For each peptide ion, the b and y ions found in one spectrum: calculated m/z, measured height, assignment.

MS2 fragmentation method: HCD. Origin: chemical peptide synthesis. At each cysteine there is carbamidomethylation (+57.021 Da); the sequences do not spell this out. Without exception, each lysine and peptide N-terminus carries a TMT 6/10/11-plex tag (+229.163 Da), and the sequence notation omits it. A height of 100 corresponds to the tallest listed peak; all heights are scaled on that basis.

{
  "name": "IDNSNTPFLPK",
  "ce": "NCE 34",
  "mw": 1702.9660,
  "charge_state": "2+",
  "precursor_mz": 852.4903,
  "peak_mz": [343.254,376.276,458.281,473.328,572.324,586.413,659.356,733.481,773.399,830.534,874.447,931.581,1045.624,1118.568,1132.656,1231.652,1246.699,1361.726],
  "height": [11,9,24,100,6,11,6,1,14,29,28,5,2,16,2,26,5,4],
  "annotation": ["b1","y1","b2","y2","b3","y3","b4","y4","b5","y5","b6","y6","y7","b8","y8","b9","y9","y10"]
}

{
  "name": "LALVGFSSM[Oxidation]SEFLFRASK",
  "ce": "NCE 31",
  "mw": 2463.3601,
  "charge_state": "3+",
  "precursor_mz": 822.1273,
  "peak_mz": [343.254,345.727,376.276,414.291,419.261,463.308,475.803,527.375,534.345,549.337,613.858,626.444,657.374,683.465,774.408,830.534,837.514,891.458,917.566,919.969,950.598,966.019,969.503,1004.598,1026.045,1061.564,1367.708],
  "height": [89,5,78,74,7,25,4,100,35,83,12,95,13,25,9,28,7,20,11,89,5,12,57,10,33,72,12],
  "annotation": ["b1","y4^2","y1","b2","y5^2","y2","y6^2","b3","y3","y7^2","y8^2","b4","y9^2","b5","y11^2","b6","y5","y13^2","b7","y14^2","y6","b15^2","y15^2","b8","y16^2","y17^2","b11"]
}

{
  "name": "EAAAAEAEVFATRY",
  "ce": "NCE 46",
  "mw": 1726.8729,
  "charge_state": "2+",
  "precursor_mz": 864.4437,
  "peak_mz": [182.081,338.182,359.213,430.250,439.230,501.287,510.267,572.324,643.361,657.336,756.404,772.404,843.441,885.446,956.484,972.484,1071.552,1085.526,1156.563,1227.600,1298.638,1369.675],
  "height": [2,11,100,67,5,60,6,69,49,5,10,48,23,1,6,23,3,1,1,2,1,1],
  "annotation": ["y1","y2","b1","b2","y3","b3","y4","b4","b5","y5","y6","b6","b7","y7","y8","b8","b9","y9","y10","y11","y12","y13"]
}

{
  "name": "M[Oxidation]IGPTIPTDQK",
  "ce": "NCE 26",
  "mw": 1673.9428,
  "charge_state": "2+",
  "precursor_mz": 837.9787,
  "peak_mz": [376.276,377.206,490.290,504.334,547.311,564.827,593.337,619.361,649.880,720.409,745.412,817.462,858.496,930.546,1031.593,1056.596,1128.646,1171.623,1185.668,1298.752],
  "height": [11,31,24,77,19,2,1,7,1,3,8,100,37,9,3,1,24,26,37,19],
  "annotation": ["y1","b1","b2","y2","b3","y8^2","y9^2","y3","y10^2","y4","b5","y5","b6","y6","y7","b8","y8","b9","y9","y10"]
}

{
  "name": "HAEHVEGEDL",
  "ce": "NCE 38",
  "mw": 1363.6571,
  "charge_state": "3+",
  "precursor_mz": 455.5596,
  "peak_mz": [132.102,247.129,284.158,352.688,367.229,402.222,438.266,466.743,495.254,559.775,567.309,617.289,704.368,803.436],
  "height": [26,6,3,100,12,18,11,14,13,4,52,5,31,2],
  "annotation": ["y1","y2","b3^2","b4^2","b1","b5^2","b2","b6^2","b7^2","b8^2","b3","b9^2","b4","b5"]
}